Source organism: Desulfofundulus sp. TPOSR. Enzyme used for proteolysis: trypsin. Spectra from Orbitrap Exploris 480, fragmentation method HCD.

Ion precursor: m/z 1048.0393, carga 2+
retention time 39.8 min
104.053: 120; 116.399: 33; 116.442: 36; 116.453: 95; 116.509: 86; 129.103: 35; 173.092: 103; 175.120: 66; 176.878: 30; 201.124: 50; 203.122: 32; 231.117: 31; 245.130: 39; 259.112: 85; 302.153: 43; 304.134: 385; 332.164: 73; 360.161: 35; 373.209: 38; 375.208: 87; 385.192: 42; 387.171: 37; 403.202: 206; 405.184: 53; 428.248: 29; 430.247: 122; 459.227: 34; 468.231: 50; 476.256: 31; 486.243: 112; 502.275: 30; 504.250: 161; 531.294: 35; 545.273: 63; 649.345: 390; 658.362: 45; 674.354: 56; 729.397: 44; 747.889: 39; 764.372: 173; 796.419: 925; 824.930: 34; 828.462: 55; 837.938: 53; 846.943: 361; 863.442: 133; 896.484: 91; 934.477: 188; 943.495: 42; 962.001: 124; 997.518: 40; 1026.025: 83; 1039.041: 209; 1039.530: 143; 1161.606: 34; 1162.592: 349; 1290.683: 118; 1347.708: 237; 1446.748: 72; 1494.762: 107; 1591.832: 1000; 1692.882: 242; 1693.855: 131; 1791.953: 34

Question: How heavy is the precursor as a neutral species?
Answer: In daltons, 2094.064, from (m/z − 1.00728) × 2.

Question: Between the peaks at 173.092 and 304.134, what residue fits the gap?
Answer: Gap 131.042: methionine (M), residue mass 131.040.

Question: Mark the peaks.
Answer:
y1	175.12
y4	502.28
y5	649.35
y6	764.37
y7	863.44
y8	934.48
y10	1162.59
y11	1290.68
y12	1347.71
y12^2	674.35
y13^2	747.89
y14	1591.83
y14^2	796.42
y15	1692.88
y15^2	846.94
y16	1791.95
y16^2	896.48
y17^2	962.00
y18^2	997.52
b2	173.09
b3	304.13
b4	403.20
b5	504.25
b11	1161.61
b14	1446.75
y15-H2O^2	837.94
b4-H2O	385.19
b5-H2O	486.24
a4	375.21
a5	476.26
p-H2O^2	1039.04
p-NH3^2	1039.53
int VT	201.12
int MV-CO	203.12
int MV	231.12
int PF	245.13
int AMV	302.15
int MVT	332.16
int PFGK	430.25
int PFGKD	545.27
int PFGKDL	658.36
Imm-M	104.05

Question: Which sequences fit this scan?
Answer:
1. TAMVTPFGKDLAVDFQQAR, very strong, 99%